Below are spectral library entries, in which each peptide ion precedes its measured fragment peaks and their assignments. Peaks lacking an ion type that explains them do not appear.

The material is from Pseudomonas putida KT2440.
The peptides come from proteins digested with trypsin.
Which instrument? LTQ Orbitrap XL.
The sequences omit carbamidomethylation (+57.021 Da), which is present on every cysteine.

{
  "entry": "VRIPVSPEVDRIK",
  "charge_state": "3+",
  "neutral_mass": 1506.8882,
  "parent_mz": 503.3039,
  "moz": [120.081, 129.103, 227.103, 233.660, 369.261, 428.748, 472.261, 531.322, 537.385, 565.382, 630.393, 634.405, 652.411, 759.433, 856.486],
  "h": [667, 138, 61, 210, 480, 1000, 123, 127, 214, 520, 538, 253, 662, 543, 580],
  "ann": ["b2-NH3++", "y1-H2O", "int PE", "b4++", "b3", "y7++", "y8++", "y4", "a5", "b5", "y5", "b6-H2O", "b6", "y6", "y7"]
}
ID confidence: confident

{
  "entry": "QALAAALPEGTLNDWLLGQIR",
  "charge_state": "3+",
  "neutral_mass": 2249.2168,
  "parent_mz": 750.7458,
  "moz": [159.091, 175.119, 200.102, 227.102, 284.123, 288.202, 296.159, 313.185, 327.201, 367.199, 438.236, 473.282, 509.269, 526.298, 586.367, 621.373, 639.380, 699.450, 806.419, 885.536, 1000.557, 1114.599],
  "h": [297, 140, 73, 84, 81, 42, 38, 86, 42, 40, 223, 1000, 170, 325, 817, 89, 362, 529, 147, 341, 166, 562],
  "ann": ["W immonium", "y1", "b2", "int PE", "int PEG", "y2", "b3-NH3", "b3", "int ALAA", "b4-NH3", "b5-NH3", "y4", "b6-NH3", "b6", "y5", "b7-H2O", "b7", "y6", "y14++", "y7", "y8", "y9"]
}
ID confidence: confident